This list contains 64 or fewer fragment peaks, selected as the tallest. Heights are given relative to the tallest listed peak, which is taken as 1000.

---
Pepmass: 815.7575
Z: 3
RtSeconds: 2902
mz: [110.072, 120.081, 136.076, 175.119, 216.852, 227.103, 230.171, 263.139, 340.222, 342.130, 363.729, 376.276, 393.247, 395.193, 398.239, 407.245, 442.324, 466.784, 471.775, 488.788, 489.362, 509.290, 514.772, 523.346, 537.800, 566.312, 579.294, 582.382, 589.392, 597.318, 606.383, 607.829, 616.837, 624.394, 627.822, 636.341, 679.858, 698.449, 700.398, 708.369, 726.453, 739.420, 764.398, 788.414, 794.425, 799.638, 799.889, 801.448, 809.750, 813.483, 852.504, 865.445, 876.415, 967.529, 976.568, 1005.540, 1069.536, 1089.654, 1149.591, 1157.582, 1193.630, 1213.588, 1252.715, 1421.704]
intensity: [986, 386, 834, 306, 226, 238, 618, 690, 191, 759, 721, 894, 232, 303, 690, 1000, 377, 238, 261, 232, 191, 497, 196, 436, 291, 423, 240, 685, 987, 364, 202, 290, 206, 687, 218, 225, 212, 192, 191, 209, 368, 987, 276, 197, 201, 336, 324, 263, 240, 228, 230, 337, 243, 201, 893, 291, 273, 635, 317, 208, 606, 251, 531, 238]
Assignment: (+229.16)-LVFHSFGGGTGSGFTSLLM(+15.99)ER - 0.99
Bond coverage: 12 of 20; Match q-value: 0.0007; Cleavage: one end was not made by the enzyme
Labelled peaks: 407.245 (b5²⁺); 589.392 (b3); 110.072 (imm. H); 363.729 (b4²⁺); 398.239 (b5-H2O²⁺); 230.171 (tag ion); 509.290 (b7²⁺); 566.312 (b9²⁺); 120.081 (imm. F); 442.324 (b2); 726.453 (b4); 865.445 (y7); 1149.591 (y11-CH4SO); 175.119 (y1); 537.800 (b8²⁺); 1005.540 (y9-CH4SO); 607.829 (b10-H2O²⁺); 764.398 (y6); 1069.536 (y9); 801.448 (y7-CH4SO); 471.775 (b6-H2O²⁺); 1213.588 (y11); 809.750 (parent-H2O³⁺); 1421.704 (y15-CH4SO); 813.483 (b5); 636.341 (b11-H2O²⁺); 679.858 (b12-H2O²⁺); 708.369 (b13-H2O²⁺); 616.837 (b10²⁺); 794.425 (parent-CH4SO³⁺); 700.398 (y6-CH4SO)

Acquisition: The biological material was derived from Rattus norvegicus. Sample conditions: material: adenohypophysis; multiplexed conditions: negative control and GnRH (gonadorelin) treated. Digestion of the proteins employed trypsin. MS instrument: Q Exactive HF | fragmentation: HCD.